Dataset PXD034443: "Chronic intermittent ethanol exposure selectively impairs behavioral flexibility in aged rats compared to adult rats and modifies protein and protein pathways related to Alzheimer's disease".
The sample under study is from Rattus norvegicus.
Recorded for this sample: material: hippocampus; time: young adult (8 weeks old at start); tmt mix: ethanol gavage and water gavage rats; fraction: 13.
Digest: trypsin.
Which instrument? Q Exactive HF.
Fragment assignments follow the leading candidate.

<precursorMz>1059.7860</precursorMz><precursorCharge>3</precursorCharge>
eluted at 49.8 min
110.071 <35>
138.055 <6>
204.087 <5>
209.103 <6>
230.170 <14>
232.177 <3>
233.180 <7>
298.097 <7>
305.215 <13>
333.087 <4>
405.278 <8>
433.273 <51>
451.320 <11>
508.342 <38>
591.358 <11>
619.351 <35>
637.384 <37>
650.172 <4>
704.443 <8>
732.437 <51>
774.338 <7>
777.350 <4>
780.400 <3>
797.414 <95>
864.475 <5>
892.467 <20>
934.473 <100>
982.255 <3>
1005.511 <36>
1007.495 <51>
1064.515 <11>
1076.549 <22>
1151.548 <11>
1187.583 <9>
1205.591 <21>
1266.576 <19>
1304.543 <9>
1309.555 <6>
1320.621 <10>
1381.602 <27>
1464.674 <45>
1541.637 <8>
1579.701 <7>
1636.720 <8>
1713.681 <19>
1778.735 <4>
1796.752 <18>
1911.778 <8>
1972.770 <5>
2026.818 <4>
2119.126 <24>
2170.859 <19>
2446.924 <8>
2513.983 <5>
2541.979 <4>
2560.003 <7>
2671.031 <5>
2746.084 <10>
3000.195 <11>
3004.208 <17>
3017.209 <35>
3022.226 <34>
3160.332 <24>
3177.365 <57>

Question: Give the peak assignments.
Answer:
* 110.071 = imm(H)
* 209.103 = int AH
* 298.097 = int HC[+57.0215]
* 305.215 = cleaved tag
* 333.087 = int C[+57.0215]DG
* 405.278 = a1+
* 433.273 = b1+
* 451.320 = y1+
* 508.342 = y2+
* 591.358 = a2+
* 619.351 = b2+
* 637.384 = y3+
* 704.443 = a3+
* 732.437 = b3+
* 797.414 = y4+
* 864.475 = a4+
* 892.467 = b4+
* 934.473 = y5+
* 1005.511 = y6+
* 1007.495 = b5+
* 1064.515 = b6+
* 1076.549 = y7+
* 1151.548 = b7+
* 1187.583 = y8-H2O+
* 1205.591 = y8+
* 1266.576 = b8+
* 1320.621 = y9+
* 1381.602 = b9+
* 1464.674 = y11+
* 1541.637 = b10+
* 1579.701 = y12+
* 1636.720 = y13+
* 1713.681 = b12+
* 1778.735 = y14-H2O+
* 1796.752 = y14+
* 1911.778 = y15+
* 1972.770 = b15+
* 2026.818 = y16+
* 2170.859 = y18+
* 2541.979 = y21-NH3+
* 3177.365 = precursor+

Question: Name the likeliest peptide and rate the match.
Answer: [+304.2071]-QWLC[+57.0215]DGSDDC[+57.0215]GDGSDEAAHC[+57.0215]EGK[+304.2071] (confidence 0.99)